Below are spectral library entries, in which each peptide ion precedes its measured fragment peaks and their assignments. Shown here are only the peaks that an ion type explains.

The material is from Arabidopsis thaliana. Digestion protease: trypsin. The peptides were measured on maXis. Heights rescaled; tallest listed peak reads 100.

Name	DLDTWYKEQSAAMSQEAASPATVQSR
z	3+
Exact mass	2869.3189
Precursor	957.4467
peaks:
345.142 Th / 13 = int. EQS
379.712 Th / 5 = y7++
390.206 Th / 17 = y3
445.192 Th / 6 = b4
489.275 Th / 9 = y4
590.324 Th / 12 = y5
613.259 Th / 9 = b5-H2O
758.417 Th / 100 = y7
776.315 Th / 7 = b6-H2O
794.340 Th / 6 = b6
845.444 Th / 67 = y8
916.481 Th / 60 = y9
977.930 Th / 9 = b17++
987.516 Th / 50 = y10
1116.561 Th / 7 = y11
1266.587 Th / 9 = b10
1331.652 Th / 7 = y13
1337.609 Th / 6 = b11
1539.685 Th / 13 = b13
//
Confidence in the match: 99%